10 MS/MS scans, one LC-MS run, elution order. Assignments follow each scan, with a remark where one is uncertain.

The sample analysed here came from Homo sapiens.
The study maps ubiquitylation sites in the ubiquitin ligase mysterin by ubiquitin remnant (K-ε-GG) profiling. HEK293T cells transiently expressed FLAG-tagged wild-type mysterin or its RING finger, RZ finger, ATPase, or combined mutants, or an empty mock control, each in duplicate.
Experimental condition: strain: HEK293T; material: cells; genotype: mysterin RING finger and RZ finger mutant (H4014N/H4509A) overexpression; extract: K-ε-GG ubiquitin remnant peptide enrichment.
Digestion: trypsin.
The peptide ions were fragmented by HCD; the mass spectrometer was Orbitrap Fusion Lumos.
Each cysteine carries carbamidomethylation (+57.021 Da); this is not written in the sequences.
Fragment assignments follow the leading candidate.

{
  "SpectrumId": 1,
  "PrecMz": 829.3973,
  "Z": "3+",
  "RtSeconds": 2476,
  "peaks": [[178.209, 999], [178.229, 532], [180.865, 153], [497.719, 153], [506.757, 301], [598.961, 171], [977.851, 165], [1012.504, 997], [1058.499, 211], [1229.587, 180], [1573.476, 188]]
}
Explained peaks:
- 1012.50: y9
- 506.76: y9++
- 1058.50: b10
Candidate sequences:
* AGK[+114.0429]EESGVSVSNSQPTNESHSIK: 60%

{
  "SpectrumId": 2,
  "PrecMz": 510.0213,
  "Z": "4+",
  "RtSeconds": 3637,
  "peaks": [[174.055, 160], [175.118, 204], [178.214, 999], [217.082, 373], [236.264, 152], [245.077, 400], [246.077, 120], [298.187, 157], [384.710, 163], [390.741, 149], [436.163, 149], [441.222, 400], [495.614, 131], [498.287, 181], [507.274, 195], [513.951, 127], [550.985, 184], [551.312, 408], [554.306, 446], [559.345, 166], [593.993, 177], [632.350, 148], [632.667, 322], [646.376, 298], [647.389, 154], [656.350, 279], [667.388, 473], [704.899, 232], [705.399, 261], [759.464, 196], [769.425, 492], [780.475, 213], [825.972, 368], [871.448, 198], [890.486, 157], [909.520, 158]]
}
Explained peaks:
- 175.12: y1 +R
- 441.22: y3 +HE
- 554.31: y4 +I
- 667.39: y5 +L
- 780.48: y6 +L
- 390.74: y6++
- 909.52: y7 +E
- 704.90: y10++ +K[+114.0429]EK
- 769.43: y11++ +E
- 825.97: y12++ +I
- 550.99: y12+++
- 890.49: y13++ +E
- 593.99: y13+++
- 705.40: y10++ 13C
Candidate sequences:
* AADEIEK[+114.0429]EKELLIHER: 75%
* AADEIEKEK[+114.0429]ELLIHER: 25%
The fragments leave the site open.
From protein: Ubiquitin thioesterase otulin (OTULIN, Q96BN8)

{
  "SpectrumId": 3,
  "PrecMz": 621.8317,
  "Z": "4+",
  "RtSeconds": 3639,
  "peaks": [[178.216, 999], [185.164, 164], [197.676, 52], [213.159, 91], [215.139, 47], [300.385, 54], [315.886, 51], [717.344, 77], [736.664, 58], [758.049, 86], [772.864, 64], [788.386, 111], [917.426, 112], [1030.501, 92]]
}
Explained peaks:
- 717.34: y6
- 788.39: y7 +A
- 917.43: y8 +E
- 1030.50: y9 +I
- 758.05: y20+++
- 213.16: b2 +LV
- 185.16: a2
Candidate sequences:
* LVAVSK[+114.0429]TKPADMVIEAYGHGQR: 30%
* LVAVSKTK[+114.0429]PADMVIEAYGHGQR: 30%
The fragments leave the site open.

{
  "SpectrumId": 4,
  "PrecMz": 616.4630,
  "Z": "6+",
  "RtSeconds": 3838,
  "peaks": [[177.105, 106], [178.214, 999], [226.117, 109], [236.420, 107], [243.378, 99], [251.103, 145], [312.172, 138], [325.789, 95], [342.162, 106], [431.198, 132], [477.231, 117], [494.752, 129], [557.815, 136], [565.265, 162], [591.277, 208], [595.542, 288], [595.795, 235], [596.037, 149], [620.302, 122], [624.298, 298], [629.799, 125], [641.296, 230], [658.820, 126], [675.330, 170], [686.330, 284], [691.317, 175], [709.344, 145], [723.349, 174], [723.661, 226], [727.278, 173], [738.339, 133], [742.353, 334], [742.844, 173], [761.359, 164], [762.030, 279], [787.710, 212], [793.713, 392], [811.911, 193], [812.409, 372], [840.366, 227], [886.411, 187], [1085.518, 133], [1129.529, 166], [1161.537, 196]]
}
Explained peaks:
- 312.17: y2 +HR
- 691.32: y5 +YSE
- 1129.53: y9
- 565.27: y9++
- 742.35: y12++ +PQE
- 886.41: y14++ +CK
- 591.28: y14+++
- 624.30: y15+++ +V
- 686.33: y17+++ +SV
- 761.36: y19+++ +PQ
- 793.71: y20+++ +P
- 641.30: b6
- 738.34: b7 +P
- 675.33: internal-PFK[+114.0429]GM
Candidate sequences:
* GPPPEYPFK[+114.0429]GMPPQSVVCKPQEPGHFYSEHR: 80%
* GPPPEYPFKGMPPQSVVCK[+114.0429]PQEPGHFYSEHR: 5%
The fragments leave the site open.
From protein: Angiomotin (AMOT, Q4VCS5)

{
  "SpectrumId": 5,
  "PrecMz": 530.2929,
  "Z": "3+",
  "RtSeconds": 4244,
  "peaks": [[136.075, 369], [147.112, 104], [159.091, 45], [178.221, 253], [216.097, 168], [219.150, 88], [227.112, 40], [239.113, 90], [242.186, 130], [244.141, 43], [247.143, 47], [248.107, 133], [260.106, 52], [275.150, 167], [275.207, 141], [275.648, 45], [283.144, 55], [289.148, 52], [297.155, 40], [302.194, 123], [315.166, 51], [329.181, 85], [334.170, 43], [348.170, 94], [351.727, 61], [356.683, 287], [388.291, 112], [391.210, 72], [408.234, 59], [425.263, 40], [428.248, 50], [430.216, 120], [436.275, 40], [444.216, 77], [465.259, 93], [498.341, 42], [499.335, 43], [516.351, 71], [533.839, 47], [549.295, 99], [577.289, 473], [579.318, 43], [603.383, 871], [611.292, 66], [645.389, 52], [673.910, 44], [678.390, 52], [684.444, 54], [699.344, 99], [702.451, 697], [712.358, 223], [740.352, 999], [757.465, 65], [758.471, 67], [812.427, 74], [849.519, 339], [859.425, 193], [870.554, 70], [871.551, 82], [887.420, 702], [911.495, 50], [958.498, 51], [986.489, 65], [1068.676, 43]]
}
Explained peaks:
- 147.11: y1 +K
- 275.21: y2 +K
- 388.29: y3 +L
- 516.35: y4 +Q
- 603.38: y5 +S
- 302.19: y5++
- 702.45: y6 +V
- 351.73: y6++
- 849.52: y7 +F
- 425.26: y7++
- 244.14: b2 +SR
- 391.21: b3 +F
- 577.29: b4 +W
- 289.15: b4++
- 740.35: b5 +Y
- 887.42: b6 +F
- 444.22: b6++
- 986.49: b7 +V
- 498.34: y4-H2O
- 684.44: y6-H2O
- 227.11: b2-NH3
- 549.30: a4
- 712.36: a5
- 859.43: a6
- 958.50: a7
- 216.10: internal-SQ
- 219.15: internal-FV-CO
- 242.19: internal-LK
- 247.14: internal-FV
- 297.16: internal-VSQ-H2O
- 315.17: internal-VSQ
- 329.18: internal-SQL
- 428.25: internal-VSQL
- 136.08: imm Y
- 159.09: imm W
Candidate sequences:
* SRFWYFVSQLKK: 99%
Mass error: +0.4 ppm | From protein: Large ribosomal subunit protein eL20 (RPL18A, Q02543)

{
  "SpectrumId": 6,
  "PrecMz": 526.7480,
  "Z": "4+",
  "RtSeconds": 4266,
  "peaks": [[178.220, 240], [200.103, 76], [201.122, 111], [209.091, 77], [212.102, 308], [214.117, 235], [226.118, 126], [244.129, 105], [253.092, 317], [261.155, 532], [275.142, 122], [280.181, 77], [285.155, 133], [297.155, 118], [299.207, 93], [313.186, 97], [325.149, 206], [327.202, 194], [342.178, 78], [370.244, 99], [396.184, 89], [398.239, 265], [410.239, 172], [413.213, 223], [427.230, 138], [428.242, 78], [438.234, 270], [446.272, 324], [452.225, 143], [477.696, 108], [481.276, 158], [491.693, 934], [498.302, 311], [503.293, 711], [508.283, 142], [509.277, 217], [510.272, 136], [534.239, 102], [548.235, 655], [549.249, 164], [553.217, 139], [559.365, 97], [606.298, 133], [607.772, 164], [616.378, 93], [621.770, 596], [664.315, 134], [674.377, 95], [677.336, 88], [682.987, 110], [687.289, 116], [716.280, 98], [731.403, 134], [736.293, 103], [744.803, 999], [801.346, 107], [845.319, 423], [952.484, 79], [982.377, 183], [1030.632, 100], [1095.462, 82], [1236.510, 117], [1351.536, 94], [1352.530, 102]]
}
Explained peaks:
- 261.16: y2 +NK
- 503.29: y3 +K[+114.0429]
- 616.38: y4 +I
- 731.40: y5 +D
- 253.09: b2 +HD
- 553.22: b4 +WN
- 716.28: b5 +Y
- 845.32: b6 +E
- 982.38: b7 +H
- 491.69: b7++
- 1095.46: b8 +L
- 548.24: b8++
- 621.77: b9++ +F
- 687.29: b10++ +M
- 744.80: b11++ +D
- 801.35: b12++ +I
- 244.13: y2-NH3
- 736.29: b11-NH3++
Candidate sequences:
* HDWNYEHLFMDIK[+114.0429]NK: 98%
Mass error: -0.2 ppm | From protein: E3 ubiquitin-protein ligase RNF213 (RNF213, Q63HN8)

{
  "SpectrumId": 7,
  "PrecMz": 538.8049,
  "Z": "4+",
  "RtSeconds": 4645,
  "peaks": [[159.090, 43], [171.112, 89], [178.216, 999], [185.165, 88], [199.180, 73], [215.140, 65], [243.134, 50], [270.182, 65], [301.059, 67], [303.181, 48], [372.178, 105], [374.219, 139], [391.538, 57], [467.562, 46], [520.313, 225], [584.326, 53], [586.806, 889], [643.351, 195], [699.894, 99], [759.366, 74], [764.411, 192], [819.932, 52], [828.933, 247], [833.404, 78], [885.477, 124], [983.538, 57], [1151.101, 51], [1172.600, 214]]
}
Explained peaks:
- 303.18: y2 +QR
- 833.40: y7
- 1172.60: y9 +PK[+114.0429]
- 586.81: y9++
- 391.54: y9+++
- 643.35: y10++ +L
- 699.89: y11++ +L
- 764.41: y12++ +E
- 828.93: y13++ +E
- 885.48: y14++ +L
- 171.11: b2 +GI
- 270.18: b3 +V
- 759.37: y6-NH3
- 819.93: y13-H2O++
- 215.14: internal-LE-CO
- 243.13: internal-LE
- 372.18: internal-LEE
Candidate sequences:
* GIVLLEELLPK[+114.0429]GSKEEQR: 85%
* GIVLLEELLPKGSK[+114.0429]EEQR: 15%
The fragments leave the site open.
Mass error: +0.3 ppm | From protein: Mitochondrial fission 1 protein (FIS1, Q9Y3D6)

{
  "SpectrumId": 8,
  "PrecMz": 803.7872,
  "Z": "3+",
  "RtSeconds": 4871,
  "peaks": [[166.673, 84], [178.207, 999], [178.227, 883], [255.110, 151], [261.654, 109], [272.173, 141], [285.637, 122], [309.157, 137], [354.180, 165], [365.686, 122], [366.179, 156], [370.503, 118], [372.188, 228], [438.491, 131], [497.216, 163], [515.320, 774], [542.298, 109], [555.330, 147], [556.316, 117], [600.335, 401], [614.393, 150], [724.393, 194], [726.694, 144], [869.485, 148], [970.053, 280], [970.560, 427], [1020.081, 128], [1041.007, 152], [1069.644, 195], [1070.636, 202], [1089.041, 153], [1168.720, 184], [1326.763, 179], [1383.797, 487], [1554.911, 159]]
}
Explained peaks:
- 515.32: y5
- 614.39: y6 +V
- 970.56: y8 +NK[+114.0429]
- 1069.64: y9 +V
- 1168.72: y10 +V
- 1326.76: y12 +SA
- 1383.80: y13 +G
- 970.05: y20++
- 372.19: b5
- 542.30: b7 +VA
- 354.18: b5-H2O
- 555.33: internal-VVNK[+114.0429]
Candidate sequences:
* GGVSAVAGGVTAVGSAVVNK[+114.0429]VPLTGK: 90%
Mass error: +0.4 ppm | From protein: Transmembrane protein 263 (TMEM263, Q8WUH6)

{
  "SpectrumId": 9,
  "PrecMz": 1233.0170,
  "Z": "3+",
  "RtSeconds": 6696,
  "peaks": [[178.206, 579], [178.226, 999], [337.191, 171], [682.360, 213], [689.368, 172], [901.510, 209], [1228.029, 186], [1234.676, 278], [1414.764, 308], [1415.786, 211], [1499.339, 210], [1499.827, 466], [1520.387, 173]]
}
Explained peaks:
- 689.37: y5
- 901.51: y7 +VL
- 1414.76: y12
- 1499.34: y27++
- 1234.68: b13
Candidate sequences:
* GSGLLGSQPQPVIPASVIPEELISQAQVVLQGK[+114.0429]SR: 60%

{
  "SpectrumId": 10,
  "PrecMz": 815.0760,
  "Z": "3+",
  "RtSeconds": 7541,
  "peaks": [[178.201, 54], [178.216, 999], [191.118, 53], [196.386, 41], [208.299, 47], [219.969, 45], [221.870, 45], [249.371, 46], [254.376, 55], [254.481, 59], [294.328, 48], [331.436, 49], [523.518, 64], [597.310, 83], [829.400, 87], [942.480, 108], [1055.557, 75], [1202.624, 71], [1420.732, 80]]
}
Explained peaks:
- 597.31: y5
- 829.40: y7 +TM
- 942.48: y8 +I
- 1055.56: y9 +I
- 1202.62: y10 +F
- 1420.73: y12 +FA
- 191.12: a2
Candidate sequences:
* AFNTFIDDVFAFIITMPTSHR: 90%
Mass error: +0.8 ppm | From protein: Lipid scramblase CLPTM1L (CLPTM1L, Q96KA5)